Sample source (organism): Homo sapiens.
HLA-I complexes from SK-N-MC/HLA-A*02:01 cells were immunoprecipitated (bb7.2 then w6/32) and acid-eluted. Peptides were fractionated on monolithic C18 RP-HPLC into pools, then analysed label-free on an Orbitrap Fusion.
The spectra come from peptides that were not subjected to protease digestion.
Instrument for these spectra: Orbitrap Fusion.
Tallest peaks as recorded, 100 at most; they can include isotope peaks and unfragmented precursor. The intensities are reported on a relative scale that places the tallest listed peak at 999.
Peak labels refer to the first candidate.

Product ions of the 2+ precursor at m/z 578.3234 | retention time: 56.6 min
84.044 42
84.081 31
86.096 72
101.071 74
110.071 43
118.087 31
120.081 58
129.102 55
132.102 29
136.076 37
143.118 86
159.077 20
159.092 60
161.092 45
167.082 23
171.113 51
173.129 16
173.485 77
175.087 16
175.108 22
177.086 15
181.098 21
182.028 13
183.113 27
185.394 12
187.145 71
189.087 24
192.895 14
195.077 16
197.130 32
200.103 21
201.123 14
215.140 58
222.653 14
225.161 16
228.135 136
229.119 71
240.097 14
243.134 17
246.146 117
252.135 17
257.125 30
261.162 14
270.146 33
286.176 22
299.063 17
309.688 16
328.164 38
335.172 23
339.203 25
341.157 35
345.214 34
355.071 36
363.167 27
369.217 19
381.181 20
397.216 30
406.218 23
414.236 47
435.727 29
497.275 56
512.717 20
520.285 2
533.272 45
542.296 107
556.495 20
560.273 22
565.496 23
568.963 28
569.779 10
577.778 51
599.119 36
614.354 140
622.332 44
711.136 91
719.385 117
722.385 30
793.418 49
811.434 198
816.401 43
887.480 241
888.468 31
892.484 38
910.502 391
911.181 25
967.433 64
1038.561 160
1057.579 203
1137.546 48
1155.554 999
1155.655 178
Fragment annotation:
- immonium Q-NH3, 84.044
- immonium L/I, 86.096
- immonium Q, 101.071
- y(1), 118.087
- a(2), 187.145
- b(2)-H2O, 197.130
- b(2), 215.140
- y(2)-H2O, 228.135
- y(2)-NH3, 229.119
- y(2), 246.146
- int(PTA-H2O), 252.135
- int(PTA), 270.146
- b(3), 286.176
- int(AQQ), 328.164
- y(3), 345.214
- int(PTAV), 369.217
- b(4), 414.236
- int(PTAVQ), 497.275
- b(5), 542.296
- y(6), 614.354
- b(7)-H2O, 722.385
- b(8)-H2O, 793.418
- b(8), 811.434
- b(9)-H2O, 892.484
- b(9), 910.502
- b(10), 1038.561
Assignment: TLAQQPTAVQV (secure, 99%)
Molecular formula: C50H86N14O17; Monoisotopic mass: 1154.6295 Da; Intensity explained: 37%; Bonds covered: 7 of 10; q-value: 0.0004; From protein: Nuclear transcription factor Y subunit gamma (NFYC, Q13952); Taxon: Homo sapiens; Precursor neutral mass: 1154.632 Da